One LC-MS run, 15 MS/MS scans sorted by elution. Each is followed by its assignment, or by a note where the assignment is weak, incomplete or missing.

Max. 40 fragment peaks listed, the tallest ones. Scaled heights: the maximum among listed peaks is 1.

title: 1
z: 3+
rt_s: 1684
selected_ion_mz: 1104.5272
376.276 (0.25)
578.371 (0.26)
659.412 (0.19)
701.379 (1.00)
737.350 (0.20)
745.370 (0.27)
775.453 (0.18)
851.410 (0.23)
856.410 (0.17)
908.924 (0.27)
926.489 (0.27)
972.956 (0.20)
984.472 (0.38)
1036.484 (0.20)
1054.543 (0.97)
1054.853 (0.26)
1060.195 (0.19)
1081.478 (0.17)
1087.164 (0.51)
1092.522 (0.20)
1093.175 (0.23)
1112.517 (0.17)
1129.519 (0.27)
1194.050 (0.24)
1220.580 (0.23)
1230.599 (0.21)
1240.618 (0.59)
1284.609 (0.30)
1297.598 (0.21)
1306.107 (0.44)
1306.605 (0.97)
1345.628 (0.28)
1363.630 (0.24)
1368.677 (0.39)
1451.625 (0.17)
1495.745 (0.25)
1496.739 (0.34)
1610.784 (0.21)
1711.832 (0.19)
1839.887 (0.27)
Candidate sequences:
* (tmt)-TQQNPQQN(deam)AQQNTQQNTQQQS(ph)TTK(tmt), probability 80%
Explained peaks:
376.276	y1
578.371	y3
745.370	y4
1230.599	y8
851.410	y12 2+
1036.484	y15 2+
1129.519	y17 2+
1306.107	y20 2+
701.379	b4
926.489	b6
1054.543	b7
1240.618	b9
1368.677	b10
1496.739	b11
1610.784	b12
1711.832	b13
1839.887	b14
775.453	y5-H3PO4
856.410	y5-NH3
984.472	y6-NH3
1112.517	y7-NH3
1297.598	y20-NH3 2+
1306.605	y20 2+ iso1

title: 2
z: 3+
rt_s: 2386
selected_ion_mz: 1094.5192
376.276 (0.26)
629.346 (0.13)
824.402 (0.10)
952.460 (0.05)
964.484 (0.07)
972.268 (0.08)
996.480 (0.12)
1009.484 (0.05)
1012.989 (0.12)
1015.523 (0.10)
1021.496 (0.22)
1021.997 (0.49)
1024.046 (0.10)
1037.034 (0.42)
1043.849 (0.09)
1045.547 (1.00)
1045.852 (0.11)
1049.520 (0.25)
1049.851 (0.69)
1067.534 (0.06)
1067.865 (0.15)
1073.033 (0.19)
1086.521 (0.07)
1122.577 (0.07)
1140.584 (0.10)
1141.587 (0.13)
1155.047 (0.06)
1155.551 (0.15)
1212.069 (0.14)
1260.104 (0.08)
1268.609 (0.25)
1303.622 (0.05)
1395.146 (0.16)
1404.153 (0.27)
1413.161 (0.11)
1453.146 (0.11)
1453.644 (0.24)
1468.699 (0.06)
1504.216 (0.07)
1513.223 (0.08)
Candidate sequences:
* (tmt)-TSNYEQSNN(deam)TNSK(tmt)DEHNIS(ph)SDK(tmt) via the M+1 peak, probability 30%
* (tmt)-TSNYEQSNNTN(deam)SK(tmt)DEHNIS(ph)SDK(tmt) via the M+1 peak, probability 30%
* (tmt)-TSNYEQSN(deam)NTNSK(tmt)DEHNIS(ph)SDK(tmt) via the M+1 peak, probability 10%
* (tmt)-TSNYEQSNNTNSK(tmt)DEHNISS(ph)DK(tmt) via the M+2 peak, probability 5%
Explained peaks for the first candidate:
376.276	y1
824.402	b5
952.460	b6
964.484	b13 2+
1021.997	b14 2+
1086.521	b15 2+
1155.047	b16 2+
1212.069	b17 2+
1268.609	b18 2+
1453.146	b21 2+
1140.584	y8-H3PO4
1015.523	y14-H3PO4 2+
1021.496	b7-H2O
1012.989	b14-H2O 2+
1260.104	b18-NH3 2+
1404.153	b21-H3PO4 2+
1141.587	y8-H3PO4 iso1
1155.551	b16 2+ iso1
1453.644	b21 2+ iso1

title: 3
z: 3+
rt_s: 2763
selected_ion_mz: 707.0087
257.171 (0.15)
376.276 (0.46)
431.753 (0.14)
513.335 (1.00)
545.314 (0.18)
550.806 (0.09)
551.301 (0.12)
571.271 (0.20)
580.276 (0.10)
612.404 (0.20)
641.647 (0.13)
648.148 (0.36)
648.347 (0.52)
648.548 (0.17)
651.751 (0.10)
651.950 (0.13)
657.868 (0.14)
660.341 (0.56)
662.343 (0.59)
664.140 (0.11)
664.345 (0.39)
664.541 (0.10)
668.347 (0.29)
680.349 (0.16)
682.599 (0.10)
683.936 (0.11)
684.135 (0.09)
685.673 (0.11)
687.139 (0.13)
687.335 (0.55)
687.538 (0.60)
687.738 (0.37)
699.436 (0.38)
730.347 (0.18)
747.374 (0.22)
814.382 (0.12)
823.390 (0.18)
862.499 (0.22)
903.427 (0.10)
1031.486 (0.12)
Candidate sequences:
* (tmt)-ESVN(deam)S(ph)SSQQYSVHK(tmt), probability 70%
Explained peaks:
376.276	y1
513.335	y2
257.171	y2 2+
612.404	y3
699.436	y4
862.499	y5
431.753	y5 2+
730.347	y10 2+
545.314	b3
660.341	b4
550.806	y7-H2O 2+
551.301	y7-NH3 2+
903.427	b7-H3PO4
1031.486	b8-H3PO4
823.390	b13-H3PO4 2+

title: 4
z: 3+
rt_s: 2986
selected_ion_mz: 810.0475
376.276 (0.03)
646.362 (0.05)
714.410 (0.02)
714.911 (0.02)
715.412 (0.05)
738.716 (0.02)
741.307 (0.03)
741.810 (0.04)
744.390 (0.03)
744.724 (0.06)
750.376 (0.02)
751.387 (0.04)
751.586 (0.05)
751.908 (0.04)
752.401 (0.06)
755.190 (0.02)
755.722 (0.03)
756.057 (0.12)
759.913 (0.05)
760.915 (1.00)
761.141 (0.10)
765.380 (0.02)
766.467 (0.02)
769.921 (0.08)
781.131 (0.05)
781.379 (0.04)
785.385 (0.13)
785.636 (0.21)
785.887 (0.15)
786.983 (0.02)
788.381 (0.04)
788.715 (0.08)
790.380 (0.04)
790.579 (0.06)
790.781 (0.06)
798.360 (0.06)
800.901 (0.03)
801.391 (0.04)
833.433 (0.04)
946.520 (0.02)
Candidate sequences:
* (tmt)-TISDNRSDNM(ox)S(ph)DYVQK(tmt) via the M+1 peak, probability 45%
* (tmt)-TISDNRS(ph)DNM(ox)SDYVQK(tmt) via the M+1 peak, probability 20%
The peaks do not settle the modification site.
Explained peaks for the first candidate:
376.276	y1
766.467	y4
646.362	b4
785.385	y11-H3PO4 2+
788.381	precursor-CH4SO 3+
785.887	y11-H3PO4 2+ iso1
788.715	precursor-CH4SO 3+ iso1

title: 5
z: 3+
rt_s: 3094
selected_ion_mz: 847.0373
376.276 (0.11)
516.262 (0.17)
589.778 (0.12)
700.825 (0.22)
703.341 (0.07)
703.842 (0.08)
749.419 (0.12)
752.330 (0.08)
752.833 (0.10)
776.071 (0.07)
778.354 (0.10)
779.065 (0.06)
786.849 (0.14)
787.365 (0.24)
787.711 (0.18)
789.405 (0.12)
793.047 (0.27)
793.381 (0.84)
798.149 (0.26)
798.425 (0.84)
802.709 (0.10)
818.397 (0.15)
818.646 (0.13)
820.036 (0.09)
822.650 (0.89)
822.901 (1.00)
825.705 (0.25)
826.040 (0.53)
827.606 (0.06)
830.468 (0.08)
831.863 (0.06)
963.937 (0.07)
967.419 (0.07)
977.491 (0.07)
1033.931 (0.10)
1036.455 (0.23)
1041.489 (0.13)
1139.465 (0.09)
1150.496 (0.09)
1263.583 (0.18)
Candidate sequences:
* (tmt)-GNDFN(deam)SGNNIHGDYM(ox)NS(ph)K(tmt), probability 50%
* (tmt)-GNDFNSGN(deam)NIHGDYM(ox)NS(ph)K(tmt), probability 25%
Explained peaks for the first candidate:
376.276	y1
967.419	y5
1139.465	y7
752.330	y10 2+
516.262	b3
778.354	b5
1036.455	b8
1150.496	b9
1263.583	b10
700.825	b11 2+
786.849	b13 2+
1041.489	y7-H3PO4
589.778	y8-H3PO4 2+
703.341	y10-H3PO4 2+
825.705	precursor-CH4SO 3+
703.842	y10-H3PO4 2+ iso1
752.833	y10 2+ iso1
826.040	precursor-CH4SO 3+ iso1

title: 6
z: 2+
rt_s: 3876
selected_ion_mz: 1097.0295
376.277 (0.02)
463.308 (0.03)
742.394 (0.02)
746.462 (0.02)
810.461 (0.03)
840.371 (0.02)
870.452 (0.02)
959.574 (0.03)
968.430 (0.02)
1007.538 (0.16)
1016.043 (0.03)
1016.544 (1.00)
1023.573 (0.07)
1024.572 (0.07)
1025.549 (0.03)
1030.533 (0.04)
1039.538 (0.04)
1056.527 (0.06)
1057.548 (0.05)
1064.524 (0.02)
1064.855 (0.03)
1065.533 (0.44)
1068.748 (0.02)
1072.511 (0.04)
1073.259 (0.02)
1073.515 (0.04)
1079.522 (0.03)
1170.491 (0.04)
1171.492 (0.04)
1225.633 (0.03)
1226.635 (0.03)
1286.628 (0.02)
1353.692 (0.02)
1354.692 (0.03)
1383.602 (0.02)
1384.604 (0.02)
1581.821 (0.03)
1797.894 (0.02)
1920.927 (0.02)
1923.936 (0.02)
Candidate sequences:
* (tmt)-S(ph)SENIQSN(deam)NVSM(ox)ISK(tmt), probability 75%
Explained peaks:
376.277	y1
463.308	y2
810.461	y5
1023.573	y7
1225.633	y9
1353.692	y10
840.371	b5
968.430	b6
1170.491	b8
1383.602	b10
746.462	y5-CH4SO
959.574	y7-CH4SO
742.394	b5-H3PO4
870.452	b6-H3PO4
1072.511	b8-H3PO4
1024.572	y7 iso1
1073.515	b8-H3PO4 iso1
1171.492	b8 iso1
1226.635	y9 iso1
1354.692	y10 iso1
1384.604	b10 iso1

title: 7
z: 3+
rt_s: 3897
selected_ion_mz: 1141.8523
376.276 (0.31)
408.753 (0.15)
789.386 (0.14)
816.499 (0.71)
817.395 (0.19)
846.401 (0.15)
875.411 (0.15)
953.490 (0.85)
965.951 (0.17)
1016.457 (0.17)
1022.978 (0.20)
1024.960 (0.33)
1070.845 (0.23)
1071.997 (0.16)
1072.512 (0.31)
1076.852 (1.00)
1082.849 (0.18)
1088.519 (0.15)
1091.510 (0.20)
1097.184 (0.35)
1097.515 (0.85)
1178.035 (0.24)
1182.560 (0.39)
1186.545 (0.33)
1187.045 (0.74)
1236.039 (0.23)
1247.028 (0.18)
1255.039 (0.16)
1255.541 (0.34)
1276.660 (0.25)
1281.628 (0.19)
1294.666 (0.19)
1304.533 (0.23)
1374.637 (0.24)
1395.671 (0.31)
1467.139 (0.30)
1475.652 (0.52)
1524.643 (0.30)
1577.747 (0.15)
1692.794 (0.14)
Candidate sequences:
* (tmt)-K(tmt)NDS(ph)FEDANDDTHNVNDSFNNDK(tmt) via the M+1 peak, probability 80%
* (tmt)-K(tmt)NDS(ph)FEDAN(deam)DDTHNVNDSFNNDK(tmt), probability 5%
The extra dalton could be deamidation or an isotope peak.
Explained peaks for the first candidate:
376.276	y1
953.490	y6
1182.560	y8
1281.628	y9
1395.671	y10
817.395	y12 2+
1024.960	y16 2+
816.499	b3
408.753	b3 2+
1374.637	b7
1255.039	y20-H3PO4 2+
1276.660	b7-H3PO4
846.401	b11-H3PO4 2+
1186.545	b17-H3PO4 2+
1187.045	b17-H3PO4 2+ iso1
1255.541	y20-H3PO4 2+ iso1

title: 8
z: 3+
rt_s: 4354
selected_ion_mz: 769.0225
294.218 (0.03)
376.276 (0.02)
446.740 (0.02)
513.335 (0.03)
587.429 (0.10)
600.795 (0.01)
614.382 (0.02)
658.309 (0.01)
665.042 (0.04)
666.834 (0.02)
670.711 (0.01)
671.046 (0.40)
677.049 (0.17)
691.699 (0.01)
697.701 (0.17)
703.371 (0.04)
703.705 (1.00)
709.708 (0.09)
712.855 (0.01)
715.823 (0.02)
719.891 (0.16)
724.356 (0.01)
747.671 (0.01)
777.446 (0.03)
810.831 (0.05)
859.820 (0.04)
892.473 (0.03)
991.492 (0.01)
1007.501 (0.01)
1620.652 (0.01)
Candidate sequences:
* (tmt)-K(tmt)PS(ph)S(ph)S(ph)LDDYTHK(tmt), probability 95%
Explained peaks:
376.276	y1
513.335	y2
614.382	y3
777.446	y4
892.473	y5
446.740	y5 2+
1007.501	y6
859.820	y11 2+
587.429	b1
294.218	b1 2+
1620.652	y11-H3PO4
810.831	y11-H3PO4 2+
600.795	b6-H3PO4 2+
658.309	b7-H3PO4 2+
715.823	b8-H3PO4 2+

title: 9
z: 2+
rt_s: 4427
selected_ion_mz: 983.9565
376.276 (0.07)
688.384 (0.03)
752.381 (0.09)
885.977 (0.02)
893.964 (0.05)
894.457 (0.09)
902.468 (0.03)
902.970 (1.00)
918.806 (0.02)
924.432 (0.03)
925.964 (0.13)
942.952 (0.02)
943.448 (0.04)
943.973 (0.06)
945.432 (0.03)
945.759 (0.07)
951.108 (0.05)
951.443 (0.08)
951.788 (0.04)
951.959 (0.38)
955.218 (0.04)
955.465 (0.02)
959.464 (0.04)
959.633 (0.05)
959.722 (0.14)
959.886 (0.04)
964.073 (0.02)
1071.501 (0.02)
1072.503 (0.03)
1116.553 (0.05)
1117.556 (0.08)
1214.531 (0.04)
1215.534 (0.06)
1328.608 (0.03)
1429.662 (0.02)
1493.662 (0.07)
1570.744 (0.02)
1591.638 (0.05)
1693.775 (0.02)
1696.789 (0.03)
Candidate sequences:
* (tmt)-S(ph)LEQQFGDNM(ox)DK(tmt) via the M+1 peak, probability 70%
Explained peaks:
376.276	y1
752.381	y4
924.432	y6
1071.501	y7
1214.531	b8
688.384	y4-CH4SO
1116.553	b8-H3PO4
1072.503	y7 iso1
1117.556	b8-H3PO4 iso1
1215.534	b8 iso1

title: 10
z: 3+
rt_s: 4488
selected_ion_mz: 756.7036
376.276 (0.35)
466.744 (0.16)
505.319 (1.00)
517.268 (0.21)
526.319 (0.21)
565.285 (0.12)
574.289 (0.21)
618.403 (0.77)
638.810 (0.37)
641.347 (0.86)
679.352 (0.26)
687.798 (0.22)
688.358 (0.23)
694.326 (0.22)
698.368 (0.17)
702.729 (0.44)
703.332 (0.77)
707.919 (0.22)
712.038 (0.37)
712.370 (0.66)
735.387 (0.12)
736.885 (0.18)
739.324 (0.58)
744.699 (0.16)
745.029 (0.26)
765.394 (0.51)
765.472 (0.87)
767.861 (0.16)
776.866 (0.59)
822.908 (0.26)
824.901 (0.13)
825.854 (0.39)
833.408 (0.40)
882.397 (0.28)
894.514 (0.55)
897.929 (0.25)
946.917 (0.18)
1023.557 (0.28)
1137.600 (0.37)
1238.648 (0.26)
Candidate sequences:
* (tmt)-INS(ph)N(deam)GPHTNEEFIEK(tmt), probability 90%
Explained peaks:
376.276	y1
505.319	y2
618.403	y3
765.472	y4
894.514	y5
1023.557	y6
1137.600	y7
1238.648	y8
688.358	y9 2+
736.885	y10 2+
765.394	y11 2+
822.908	y12 2+
739.324	b4
687.798	b10 2+
825.854	b12 2+
882.397	b13 2+
946.917	b14 2+
679.352	y9-H2O 2+
526.319	b3-H3PO4
641.347	b4-H3PO4
698.368	b5-H3PO4
466.744	b7-H3PO4 2+
517.268	b8-H3PO4 2+
574.289	b9-H3PO4 2+
638.810	b10-H3PO4 2+
703.332	b11-H3PO4 2+
776.866	b12-H3PO4 2+
833.408	b13-H3PO4 2+
897.929	b14-H3PO4 2+

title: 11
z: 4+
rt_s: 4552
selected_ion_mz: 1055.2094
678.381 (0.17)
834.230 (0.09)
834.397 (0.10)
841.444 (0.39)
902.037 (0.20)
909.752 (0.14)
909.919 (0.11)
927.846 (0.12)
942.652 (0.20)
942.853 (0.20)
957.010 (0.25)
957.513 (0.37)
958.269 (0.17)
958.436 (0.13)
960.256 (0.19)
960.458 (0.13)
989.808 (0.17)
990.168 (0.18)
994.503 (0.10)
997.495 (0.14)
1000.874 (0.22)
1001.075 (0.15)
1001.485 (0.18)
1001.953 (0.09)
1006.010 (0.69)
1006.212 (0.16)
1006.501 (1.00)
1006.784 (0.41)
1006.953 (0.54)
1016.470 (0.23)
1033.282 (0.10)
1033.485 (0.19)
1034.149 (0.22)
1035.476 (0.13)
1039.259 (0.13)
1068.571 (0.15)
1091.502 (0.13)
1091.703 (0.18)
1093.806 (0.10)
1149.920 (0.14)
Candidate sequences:
* (tmt)-NY(ph)C(cam)TDVDNDDDHNINDNINHNNNVNIYGNMK(tmt) via the M+1 peak, probability 30%
* (tmt)-NYC(cam)T(ph)DVDNDDDHNINDNINHNNNVNIYGNMK(tmt) via the M+1 peak, probability 25%
The peaks do not settle the modification site.
Explained peaks for the first candidate:
678.381	y4
841.444	y5
1068.571	y7
994.503	y15 2+
1000.874	b14 2+

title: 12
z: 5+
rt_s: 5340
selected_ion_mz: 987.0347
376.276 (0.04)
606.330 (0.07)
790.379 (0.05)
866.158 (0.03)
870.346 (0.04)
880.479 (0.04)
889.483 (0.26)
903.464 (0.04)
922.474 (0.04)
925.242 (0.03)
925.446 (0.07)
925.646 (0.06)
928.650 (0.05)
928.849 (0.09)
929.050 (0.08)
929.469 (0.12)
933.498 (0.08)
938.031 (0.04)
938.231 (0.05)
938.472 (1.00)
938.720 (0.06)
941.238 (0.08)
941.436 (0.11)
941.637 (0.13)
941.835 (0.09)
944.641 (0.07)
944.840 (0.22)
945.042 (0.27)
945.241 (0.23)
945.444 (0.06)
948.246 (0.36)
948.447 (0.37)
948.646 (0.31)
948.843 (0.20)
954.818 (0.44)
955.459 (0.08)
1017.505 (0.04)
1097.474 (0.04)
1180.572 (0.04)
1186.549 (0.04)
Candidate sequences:
* (tmt)-TSEENINYNS(ph)NNS(ph)NENS(ph)VQDK(tmt)K(tmt)S(ph)VEEHNIDDK(tmt), probability 45%
Explained peaks:
376.276	y1
606.330	y3
790.379	b5
903.464	b6
1017.505	b7
1180.572	b8

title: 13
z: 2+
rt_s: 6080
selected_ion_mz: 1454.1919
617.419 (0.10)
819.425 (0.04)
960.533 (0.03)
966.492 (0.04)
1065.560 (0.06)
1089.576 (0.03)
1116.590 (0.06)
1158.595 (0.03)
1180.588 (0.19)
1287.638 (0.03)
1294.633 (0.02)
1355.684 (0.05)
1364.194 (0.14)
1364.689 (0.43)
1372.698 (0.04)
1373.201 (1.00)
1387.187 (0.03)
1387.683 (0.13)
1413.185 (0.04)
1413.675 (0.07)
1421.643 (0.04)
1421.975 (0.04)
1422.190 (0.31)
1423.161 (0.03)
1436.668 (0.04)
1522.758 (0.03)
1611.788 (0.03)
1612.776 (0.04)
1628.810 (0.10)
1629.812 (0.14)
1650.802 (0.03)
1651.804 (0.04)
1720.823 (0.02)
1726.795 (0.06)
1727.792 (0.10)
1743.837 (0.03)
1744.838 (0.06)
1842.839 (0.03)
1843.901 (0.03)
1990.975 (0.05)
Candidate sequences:
* (tmt)-NM(ox)QSIFVDNNLES(ph)ENNDQLK(tmt) via the M+1 peak, probability 99%
Explained peaks:
617.419	y3
960.533	y6
1089.576	y7
1726.795	y12
819.425	b5
966.492	b6
1065.560	b7
1180.588	b8
1294.633	b9
1650.802	b12
1158.595	y8-H3PO4
1287.638	y9-H3PO4
1628.810	y12-H3PO4
1743.837	y13-H3PO4
1116.590	b8-CH4SO
1629.812	y12-H3PO4 iso1
1651.804	b12 iso1
1727.792	y12 iso1
1744.838	y13-H3PO4 iso1

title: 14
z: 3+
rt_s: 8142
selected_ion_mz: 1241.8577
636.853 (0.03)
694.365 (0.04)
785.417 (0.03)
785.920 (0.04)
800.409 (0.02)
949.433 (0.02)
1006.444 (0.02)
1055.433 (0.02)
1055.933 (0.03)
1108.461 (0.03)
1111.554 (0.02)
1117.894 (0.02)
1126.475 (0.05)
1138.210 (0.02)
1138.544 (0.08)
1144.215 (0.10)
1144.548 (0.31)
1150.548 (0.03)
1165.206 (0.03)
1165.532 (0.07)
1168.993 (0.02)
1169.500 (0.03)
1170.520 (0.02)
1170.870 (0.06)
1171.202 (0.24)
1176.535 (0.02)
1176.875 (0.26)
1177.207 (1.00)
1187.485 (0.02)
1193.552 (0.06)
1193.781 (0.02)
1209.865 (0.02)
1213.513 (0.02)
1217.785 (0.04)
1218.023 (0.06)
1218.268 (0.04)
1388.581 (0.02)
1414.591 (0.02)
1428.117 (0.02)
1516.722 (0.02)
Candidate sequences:
* (tmt)-IGGNNDK(tmt)DDS(ph)LS(ph)C(cam)DNIS(ph)NGYLS(ph)ETK(tmt), probability 35%
* (tmt)-IGGNNDK(tmt)DDS(ph)LS(ph)C(cam)DNISNGYLS(ph)ET(ph)K(tmt), probability 25%
* (tmt)-IGGNNDK(tmt)DDS(ph)LS(ph)C(cam)DNIS(ph)NGYLSET(ph)K(tmt), probability 20%
* (tmt)-IGGNNDK(tmt)DDS(ph)LS(ph)C(cam)DNISNGY(ph)LS(ph)ETK(tmt), probability 5%
The peaks do not settle the modification site.
Explained peaks for the first candidate:
800.409	b6
636.853	b8 2+
694.365	b9 2+
1055.433	b14 2+
1168.993	b16 2+
1516.722	y11-H3PO4
785.417	b11-H3PO4 2+
1006.444	b14-H3PO4 2+
785.920	b11-H3PO4 2+ iso1
1055.933	b14 2+ iso1
1169.500	b16 2+ iso1

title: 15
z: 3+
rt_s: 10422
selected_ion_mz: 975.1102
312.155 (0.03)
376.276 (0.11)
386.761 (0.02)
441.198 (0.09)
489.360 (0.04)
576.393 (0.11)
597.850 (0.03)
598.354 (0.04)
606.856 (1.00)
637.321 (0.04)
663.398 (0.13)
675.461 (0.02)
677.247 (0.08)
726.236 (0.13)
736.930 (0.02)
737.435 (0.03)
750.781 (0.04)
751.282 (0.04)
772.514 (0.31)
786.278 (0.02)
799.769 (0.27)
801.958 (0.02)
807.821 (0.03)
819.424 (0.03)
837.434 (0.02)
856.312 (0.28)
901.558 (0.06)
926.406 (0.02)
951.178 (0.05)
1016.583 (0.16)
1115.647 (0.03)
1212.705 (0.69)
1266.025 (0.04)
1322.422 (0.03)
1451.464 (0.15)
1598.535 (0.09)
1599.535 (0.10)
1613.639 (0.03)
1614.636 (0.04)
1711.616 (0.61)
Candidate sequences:
* (tmt)-S(ph)VS(ph)FS(ph)SEEEFIPVDEPVSLK(tmt), probability 30%
* (tmt)-S(ph)VS(ph)FSS(ph)EEEFIPVDEPVSLK(tmt), probability 30%
* (tmt)-S(ph)VSFS(ph)S(ph)EEEFIPVDEPVSLK(tmt), probability 30%
* (tmt)-SVS(ph)FS(ph)S(ph)EEEFIPVDEPVSLK(tmt), probability 5%
The peaks do not settle the modification site.
Explained peaks for the first candidate:
376.276	y1
489.360	y2
576.393	y3
675.461	y4
772.514	y5
386.761	y5 2+
901.558	y6
1016.583	y7
1115.647	y8
1212.705	y9
606.856	y9 2+
663.398	y10 2+
736.930	y11 2+
1322.422	b8
1451.464	b9
1598.535	b10
1711.616	b11
597.850	y9-H2O 2+
1613.639	b11-H3PO4
312.155	internal-PVD
441.198	internal-PVDE
637.321	internal-PVDEPV
737.435	y11 2+ iso1
1599.535	b10 iso1
1614.636	b11-H3PO4 iso1

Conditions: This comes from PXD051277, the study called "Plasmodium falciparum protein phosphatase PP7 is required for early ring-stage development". The sample was taken from Plasmodium falciparum 3D7. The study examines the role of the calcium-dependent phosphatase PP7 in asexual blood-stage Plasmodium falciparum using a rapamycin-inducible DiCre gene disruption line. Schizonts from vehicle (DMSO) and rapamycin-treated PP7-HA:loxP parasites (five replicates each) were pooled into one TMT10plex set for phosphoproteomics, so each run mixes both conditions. Experimental condition: strain: 3D7 DiCre PP7-HA:loxP; material: schizonts (saponin-lysed parasite pellet); medium: RPMI 1640 with Albumax II in human erythrocytes; extract: SMOAC phosphopeptide enrichment, basic reversed-phase fractionation; tmt channels: vehicle (DMSO) vs rapamycin-induced PP7 disruption, 5 each; fraction: fraction 4. Peptides were produced with trypsin as the protease. Acquisition details: instrument Orbitrap Eclipse, fragmentation CID.